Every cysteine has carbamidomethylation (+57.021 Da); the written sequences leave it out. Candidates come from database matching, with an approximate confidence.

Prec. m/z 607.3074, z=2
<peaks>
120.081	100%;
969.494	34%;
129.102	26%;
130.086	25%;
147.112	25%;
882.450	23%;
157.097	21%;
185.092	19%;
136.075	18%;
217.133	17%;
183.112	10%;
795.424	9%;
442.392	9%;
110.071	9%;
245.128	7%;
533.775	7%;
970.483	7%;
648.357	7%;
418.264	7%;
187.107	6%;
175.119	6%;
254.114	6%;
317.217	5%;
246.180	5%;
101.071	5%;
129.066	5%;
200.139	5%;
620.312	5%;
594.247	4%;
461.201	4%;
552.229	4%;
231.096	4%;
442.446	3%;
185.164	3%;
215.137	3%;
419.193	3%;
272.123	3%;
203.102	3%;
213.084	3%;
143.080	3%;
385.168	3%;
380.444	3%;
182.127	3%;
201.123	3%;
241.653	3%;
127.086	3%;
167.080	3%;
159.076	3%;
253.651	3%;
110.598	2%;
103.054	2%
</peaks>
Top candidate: FPSSFTETAVK
Assignment confidence: 99%
Modified residues: none; Calculated mass: 1212.6027 Da; Mass error: -2.0 ppm; Share of listed intensity explained: 73%; Cleavages seen: 9 of 10; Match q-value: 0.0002; Source protein: Flavodoxin-like domain-containing protein (HMPREF9195_00588, A0AA87THD1); Location: 178-188; Residues the ladder does not order: T6-E7
Peaks accounted for:
147.112 y1
246.180 y2
317.217 y3
418.264 y4
648.357 y6
795.424 y7
882.450 y8
969.494 y9
533.775 y10(2+)
245.128 b2
419.193 b4
129.102 y1-18
130.086 y1-17
217.133 a2
157.097 internal-PS-28
167.080 internal-PS-18
185.092 internal-PS
203.102 internal-TE-28
213.084 internal-TE-18
231.096 internal-TE
254.114 internal-PSS-18
272.123 internal-PSS
120.081 F immonium

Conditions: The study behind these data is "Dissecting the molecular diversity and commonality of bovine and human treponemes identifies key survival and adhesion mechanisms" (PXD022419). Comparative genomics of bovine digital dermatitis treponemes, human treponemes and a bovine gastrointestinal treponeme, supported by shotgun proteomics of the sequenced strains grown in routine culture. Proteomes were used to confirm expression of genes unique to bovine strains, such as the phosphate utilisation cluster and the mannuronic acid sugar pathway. Sample conditions: material: cell pellet. Protease: trypsin. For these measurements the instrument was Q Exactive.